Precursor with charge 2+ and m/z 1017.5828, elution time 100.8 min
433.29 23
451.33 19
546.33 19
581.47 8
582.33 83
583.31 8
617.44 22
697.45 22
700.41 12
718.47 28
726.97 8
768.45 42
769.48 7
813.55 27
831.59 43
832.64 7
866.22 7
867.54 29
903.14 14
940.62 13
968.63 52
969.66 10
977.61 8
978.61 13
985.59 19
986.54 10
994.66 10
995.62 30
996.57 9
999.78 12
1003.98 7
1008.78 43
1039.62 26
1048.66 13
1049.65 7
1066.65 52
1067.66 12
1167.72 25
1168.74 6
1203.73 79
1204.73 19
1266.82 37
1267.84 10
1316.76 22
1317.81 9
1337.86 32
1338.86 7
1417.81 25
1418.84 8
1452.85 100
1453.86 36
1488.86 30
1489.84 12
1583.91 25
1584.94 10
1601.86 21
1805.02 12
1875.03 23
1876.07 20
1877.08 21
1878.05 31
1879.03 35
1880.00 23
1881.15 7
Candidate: [TMTpro]-QIATLHAQVADMK[TMTpro]
Estimated confidence: 99%
Modified residues: a TMTpro tag on the N-terminus and a TMTpro tag on K13
Chemical formula: C77[13C]14H154N20[15N]4O25S
Error: -3.8 ppm
Share of listed intensity explained: 81%
Bond coverage: 12 of 12
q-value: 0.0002
Protein match: Myosin-9 (MYH9, P35579)
Observed mass: 2033.151 Da
Stretches of unproven order: none
Interpreted peaks: 433.29: b1; 451.33: y1; 546.33: b2; 582.33: y2; 583.31: y2 iso1; 617.44: b3; 697.45: y3; 700.41: b4-H2O or y10-H2O 2+; 718.47: b4; 726.97: b11 2+; 768.45: y4; 769.48: y4 iso1; 813.55: b5-H2O; 831.59: b5; 832.64: b5 iso1; 867.54: y5; 940.62: a6; 968.63: b6; 969.66: b6 iso1; 977.61: y6-H2O; 978.61: y6-NH3; 995.62: y6; 996.57: y6 iso1; 1008.78: p-H2O 2+; 1039.62: b7; 1048.66: y7-H2O; 1066.65: y7; 1067.66: y7 iso1; 1167.72: b8; 1168.74: b8 iso1; 1203.73: y8; 1204.73: y8 iso1; 1266.82: b9; 1267.84: b9 iso1; 1316.76: y9; 1317.81: y9 iso1; 1337.86: b10; 1338.86: b10 iso1; 1417.81: y10; 1418.84: y10 iso1; 1452.85: b11; 1453.86: b11 iso1; 1488.86: y11; 1489.84: y11 iso1; 1583.91: b12; 1601.86: y12

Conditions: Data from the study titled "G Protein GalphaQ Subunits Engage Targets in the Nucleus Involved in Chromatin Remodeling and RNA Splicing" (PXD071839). Biological source: Homo sapiens. Sample conditions: strain: HEK293A; material: cells; extract: streptavidin pulldown of biotinylated proteins; multiplexed conditions: Galphaq(Q209L)-TurboID, Galphaq(wild type)-TurboID, TurboID-CaaX control. Cleaved with trypsin. The fragmentation method was CID, and the measurements were made on Orbitrap Fusion. Fragment m/z values are accurate only to about 0.5.